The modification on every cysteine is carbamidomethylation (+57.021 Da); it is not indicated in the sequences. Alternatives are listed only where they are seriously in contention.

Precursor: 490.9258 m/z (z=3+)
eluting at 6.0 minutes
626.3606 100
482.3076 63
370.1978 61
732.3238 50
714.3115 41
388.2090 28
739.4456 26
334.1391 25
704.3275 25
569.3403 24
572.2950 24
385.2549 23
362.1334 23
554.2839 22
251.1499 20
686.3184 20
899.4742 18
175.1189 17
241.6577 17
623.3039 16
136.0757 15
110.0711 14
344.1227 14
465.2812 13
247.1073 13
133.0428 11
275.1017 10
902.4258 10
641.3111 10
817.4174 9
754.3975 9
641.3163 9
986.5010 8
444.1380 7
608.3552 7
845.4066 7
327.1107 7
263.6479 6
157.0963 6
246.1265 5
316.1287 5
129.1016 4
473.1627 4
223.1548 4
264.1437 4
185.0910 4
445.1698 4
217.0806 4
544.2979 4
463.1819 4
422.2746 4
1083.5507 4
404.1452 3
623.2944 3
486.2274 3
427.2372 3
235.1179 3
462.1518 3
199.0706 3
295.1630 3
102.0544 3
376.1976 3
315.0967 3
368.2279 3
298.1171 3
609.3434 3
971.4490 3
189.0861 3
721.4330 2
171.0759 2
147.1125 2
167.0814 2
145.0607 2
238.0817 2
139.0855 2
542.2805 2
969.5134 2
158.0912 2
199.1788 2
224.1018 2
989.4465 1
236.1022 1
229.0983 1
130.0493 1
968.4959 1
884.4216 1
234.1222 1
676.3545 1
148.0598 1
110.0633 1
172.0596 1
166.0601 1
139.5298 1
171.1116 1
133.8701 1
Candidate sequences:
#1 HLHPSCLGSPPLR	99%
Molecular formula: C64H103N21O17S
Monoisotopic mass: 1469.7562 Da
Precursor error: -0.4 ppm
Explained intensity: 71%
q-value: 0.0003
Neutral mass: 1469.756 Da
Stretches of unproven order: H1-L2, P11-L12
Peak assignments:
ion	m/z
imm H	110.0711
imm C(cam)	133.0428
int GS	145.0607
int PS-CO	157.0963
y1-NH3	158.0912
int PS-H2O	167.0814
int LG	171.1116
y1	175.1189
int PS	185.0910
a2	223.1548
int HP	235.1179
y4++	241.6577
b2	251.1499
y3-NH3	368.2279
b3-H2O	370.1978
y3	385.2549
b3	388.2090
y4-NH3	465.2812
y4	482.3076
b9-H2O++	486.2274
y10++	542.2805
a5	544.2979
b5-H2O	554.2839
y5	569.3403
b5	572.2950
y6-H2O	608.3552
y6	626.3606
a6	704.3275
b6-H2O	714.3115
y7-H2O	721.4330
b6	732.3238
y7	739.4456
a7	817.4174
b7	845.4066
b8-H2O	884.4216
y8	899.4742
b8	902.4258
y9-H2O	968.4959
b9-H2O	971.4490
y9	986.5010
y10	1083.5507

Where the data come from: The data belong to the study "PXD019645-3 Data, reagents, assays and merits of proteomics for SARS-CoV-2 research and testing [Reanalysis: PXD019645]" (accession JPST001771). The sample: material: cells. Peptides were produced with trypsin as the protease. MS/MS acquired on Orbitrap Fusion Lumos.